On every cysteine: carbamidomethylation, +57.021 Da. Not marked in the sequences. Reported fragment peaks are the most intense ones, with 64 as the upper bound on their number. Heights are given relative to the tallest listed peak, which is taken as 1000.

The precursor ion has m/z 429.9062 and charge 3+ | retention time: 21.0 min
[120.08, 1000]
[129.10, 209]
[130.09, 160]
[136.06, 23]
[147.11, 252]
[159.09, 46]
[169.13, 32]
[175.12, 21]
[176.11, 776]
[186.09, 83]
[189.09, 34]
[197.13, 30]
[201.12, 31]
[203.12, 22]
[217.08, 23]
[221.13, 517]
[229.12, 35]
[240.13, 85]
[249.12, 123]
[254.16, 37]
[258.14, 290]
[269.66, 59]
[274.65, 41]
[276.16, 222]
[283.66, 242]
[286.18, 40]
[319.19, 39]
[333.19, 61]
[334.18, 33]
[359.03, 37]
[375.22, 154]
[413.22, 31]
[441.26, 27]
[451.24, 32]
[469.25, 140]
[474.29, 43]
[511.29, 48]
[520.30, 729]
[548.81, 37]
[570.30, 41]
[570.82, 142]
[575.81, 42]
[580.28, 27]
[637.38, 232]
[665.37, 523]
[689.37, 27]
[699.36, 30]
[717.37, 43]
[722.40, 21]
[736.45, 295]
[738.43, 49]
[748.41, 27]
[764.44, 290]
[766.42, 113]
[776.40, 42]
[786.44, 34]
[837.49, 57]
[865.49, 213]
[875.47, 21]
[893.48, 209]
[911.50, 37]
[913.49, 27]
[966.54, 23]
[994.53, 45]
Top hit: FTPRAGSPVVEK
P(correct): 0.99
Molecular formula: C58H94N16O17 | Monoisotopic mass: 1286.6983 Da | Precursor mass error: -1.2 ppm | Explained intensity: 52% | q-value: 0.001 | Residues whose order the peaks leave open: P3-R4, A5-S7
Peaks accounted for:
[120.08, 1000] (immonium F)
[129.10, 209] (y1-H2O)
[130.09, 160] (y1-NH3)
[136.06, 23] (unknown)
[147.11, 252] (y1)
[159.09, 46] (unknown)
[169.13, 32] (internal PV-CO)
[175.12, 21] (unknown)
[176.11, 776] (unknown)
[186.09, 83] (unknown)
[189.09, 34] (unknown)
[197.13, 30] (internal PV)
[201.12, 31] (internal VE-CO)
[203.12, 22] (unknown)
[217.08, 23] (unknown)
[221.13, 517] (a2)
[229.12, 35] (internal VE)
[240.13, 85] (unknown)
[249.12, 123] (b2)
[254.16, 37] (internal PR)
[258.14, 290] (y2-H2O)
[269.66, 59] (unknown)
[274.65, 41] (unknown)
[276.16, 222] (y2)
[283.66, 242] (unknown)
[286.18, 40] (y5++)
[319.19, 39] (unknown)
[333.19, 61] (unknown)
[334.18, 33] (unknown)
[359.03, 37] (unknown)
[375.22, 154] (y3)
[413.22, 31] (unknown)
[441.26, 27] (unknown)
[451.24, 32] (unknown)
[469.25, 140] (internal PRAGS)
[474.29, 43] (y4)
[511.29, 48] (y10-H2O++)
[520.30, 729] (y10++)
[548.81, 37] (unknown)
[570.30, 41] (unknown)
[570.82, 142] (y11++)
[575.81, 42] (unknown)
[580.28, 27] (unknown)
[637.38, 232] (unknown)
[665.37, 523] (unknown)
[689.37, 27] (a7)
[699.36, 30] (b7-H2O)
[717.37, 43] (b7)
[722.40, 21] (unknown)
[736.45, 295] (unknown)
[738.43, 49] (unknown)
[748.41, 27] (unknown)
[764.44, 290] (unknown)
[766.42, 113] (unknown)
[776.40, 42] (unknown)
[786.44, 34] (y8)
[837.49, 57] (unknown)
[865.49, 213] (unknown)
[875.47, 21] (unknown)
[893.48, 209] (unknown)
[911.50, 37] (unknown)
[913.49, 27] (b9)
[966.54, 23] (unknown)
[994.53, 45] (unknown)

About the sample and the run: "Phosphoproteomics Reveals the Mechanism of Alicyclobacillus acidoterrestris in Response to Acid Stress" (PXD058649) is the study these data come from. Species sampled: Alicyclobacillus acidoterrestris. Conditions of this sample: material: cells; medium: AAM medium. enzyme=trypsin. Instrument: Q Exactive HF (fragmentation by HCD).